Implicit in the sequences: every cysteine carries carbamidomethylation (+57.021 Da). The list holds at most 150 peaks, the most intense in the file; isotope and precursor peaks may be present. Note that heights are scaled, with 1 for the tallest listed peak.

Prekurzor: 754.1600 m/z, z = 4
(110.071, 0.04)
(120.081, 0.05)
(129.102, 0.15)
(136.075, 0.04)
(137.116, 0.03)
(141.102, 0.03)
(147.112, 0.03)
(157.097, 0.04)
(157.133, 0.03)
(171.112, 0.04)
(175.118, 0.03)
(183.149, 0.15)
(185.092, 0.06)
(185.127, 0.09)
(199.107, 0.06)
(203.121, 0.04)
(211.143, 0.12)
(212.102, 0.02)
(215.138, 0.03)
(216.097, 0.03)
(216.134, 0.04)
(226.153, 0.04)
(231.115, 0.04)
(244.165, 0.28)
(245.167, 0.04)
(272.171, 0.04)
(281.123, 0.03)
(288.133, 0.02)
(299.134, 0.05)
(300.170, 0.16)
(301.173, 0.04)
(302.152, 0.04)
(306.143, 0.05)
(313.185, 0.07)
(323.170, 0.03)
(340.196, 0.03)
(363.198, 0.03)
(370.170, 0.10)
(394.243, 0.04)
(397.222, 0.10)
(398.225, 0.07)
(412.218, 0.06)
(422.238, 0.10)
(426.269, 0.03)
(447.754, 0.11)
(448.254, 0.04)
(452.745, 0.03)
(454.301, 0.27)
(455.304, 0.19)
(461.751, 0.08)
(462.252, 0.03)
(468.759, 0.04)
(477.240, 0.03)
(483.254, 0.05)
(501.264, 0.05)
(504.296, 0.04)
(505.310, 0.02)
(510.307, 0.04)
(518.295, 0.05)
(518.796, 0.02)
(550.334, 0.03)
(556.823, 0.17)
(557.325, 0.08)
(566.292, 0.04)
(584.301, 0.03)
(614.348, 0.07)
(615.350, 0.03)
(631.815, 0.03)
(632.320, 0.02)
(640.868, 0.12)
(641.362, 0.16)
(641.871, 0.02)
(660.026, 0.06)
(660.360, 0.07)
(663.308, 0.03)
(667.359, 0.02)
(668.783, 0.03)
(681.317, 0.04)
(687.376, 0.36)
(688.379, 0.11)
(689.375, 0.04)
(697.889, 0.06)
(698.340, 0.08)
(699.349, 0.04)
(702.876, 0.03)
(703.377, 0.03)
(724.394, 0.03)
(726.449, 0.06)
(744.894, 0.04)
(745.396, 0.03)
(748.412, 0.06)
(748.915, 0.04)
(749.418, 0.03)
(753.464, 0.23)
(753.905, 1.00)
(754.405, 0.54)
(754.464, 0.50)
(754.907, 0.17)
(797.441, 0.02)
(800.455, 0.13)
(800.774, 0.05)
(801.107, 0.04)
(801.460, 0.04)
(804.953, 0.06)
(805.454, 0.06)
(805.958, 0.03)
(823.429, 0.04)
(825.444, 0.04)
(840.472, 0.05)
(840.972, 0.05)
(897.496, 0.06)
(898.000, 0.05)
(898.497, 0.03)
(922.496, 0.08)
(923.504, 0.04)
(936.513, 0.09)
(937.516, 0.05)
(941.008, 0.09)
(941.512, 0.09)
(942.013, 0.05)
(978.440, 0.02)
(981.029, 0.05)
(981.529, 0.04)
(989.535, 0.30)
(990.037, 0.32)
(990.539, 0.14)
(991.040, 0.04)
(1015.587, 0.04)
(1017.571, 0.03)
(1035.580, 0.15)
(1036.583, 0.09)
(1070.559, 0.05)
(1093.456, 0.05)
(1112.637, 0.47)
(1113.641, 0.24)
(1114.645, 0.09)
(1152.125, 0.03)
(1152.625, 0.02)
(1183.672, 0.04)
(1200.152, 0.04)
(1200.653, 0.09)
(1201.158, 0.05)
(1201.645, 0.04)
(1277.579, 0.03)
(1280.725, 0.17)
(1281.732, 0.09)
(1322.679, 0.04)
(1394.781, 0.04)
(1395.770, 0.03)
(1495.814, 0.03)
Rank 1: LPTSSKPPGAVPSNALTNPAPSKLPINSTR isolated at M+1 (90%)
Modifications: none | Chemical formula: C132H222N38O42 | Source protein: Mitochondrial antiviral-signaling protein (MAVS, Q7Z434) | Protein positions: 326-355 | Species: Homo sapiens
Peak identities: 157.097 [internal PS-CO] | 157.133 [internal AL-CO] | 171.112 [internal AV] | 175.118 [y(1)] | 183.149 [a(2)] | 185.092 [internal PS] | 185.127 [internal AL] | 199.107 [internal PT] | 211.143 [b(2)] | 212.102 [internal NP] | 215.138 [internal LT] | 216.097 [internal TN] | 216.134 [internal SK] | 226.153 [internal KP] | 281.123 [internal PSN-H2O] | 299.134 [internal PSN] | 313.185 [internal SKP] | 323.170 [internal PPGA] | 363.198 [y(3)] | 370.170 [internal PSNA] | 412.218 [internal PINS] | 422.238 [internal PPGAV] | 426.269 [internal PSKL] | 468.759 [b(10)^2] | 477.240 [y(4)] | 483.254 [internal PSNAL] | 501.264 [internal PTSSK] | 518.295 [b(11)^2] | 518.796 [b(11)^2 M+1] | 556.823 [y(10)^2] | 557.325 [y(10)^2 M+1] | 584.301 [internal PSNALT] | 614.348 [b(6)] | 615.350 [b(6) M+1] | 640.868 [y(12)^2] | 660.026 [y(19)^3] | 660.360 [y(19)^3 M+1] | 667.359 [b(14)^2] | 687.376 [y(6)] | 688.379 [y(6) M+1] | 697.889 [y(13)^2] | 702.876 [b(15)^2] | 703.377 [b(15)^2 M+1] | 748.412 [y(14)^2] | 748.915 [y(14)^2 M+1] | 749.418 [y(14)^2 M+2] | 800.455 [y(7)] | 801.460 [y(7) M+1] | 804.953 [y(15)^2] | 805.454 [y(15)^2 M+1] | 805.958 [y(15)^2 M+2] | 840.472 [y(16)^2] | 840.972 [y(16)^2 M+1] | 897.496 [y(17)^2] | 898.000 [y(17)^2 M+1] | 898.497 [y(17)^2 M+2] | 936.513 [b(10)] | 937.516 [b(10) M+1] | 941.008 [y(18)^2] | 941.512 [y(18)^2 M+1] | 942.013 [y(18)^2 M+2] | 981.029 [y(19)-NH3^2] | 981.529 [y(19)-NH3^2 M+1] | 989.535 [y(19)^2] | 990.037 [y(19)^2 M+1] | 990.539 [y(19)^2 M+2] | 991.040 [y(19)^2 M+3] | 1015.587 [y(9)] | 1017.571 [b(11)-H2O] | 1035.580 [b(11)] | 1036.583 [b(11) M+1] | 1112.637 [y(10)] | 1113.641 [y(10) M+1] | 1114.645 [y(10) M+2] | 1183.672 [y(11)] | 1200.152 [y(24)^2] | 1200.653 [y(24)^2 M+1] | 1201.158 [y(24)^2 M+2] | 1280.725 [y(12)] | 1281.732 [y(12) M+1] | 1394.781 [y(13)] | 1495.814 [y(14)]

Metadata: The sample was obtained from Homo sapiens. Sample details: strain: HEK293; material: cells; extract: total proteome; method: SILAC labelling; fraction: 12. Proteins were cut into peptides with trypsin. Fragmented by HCD.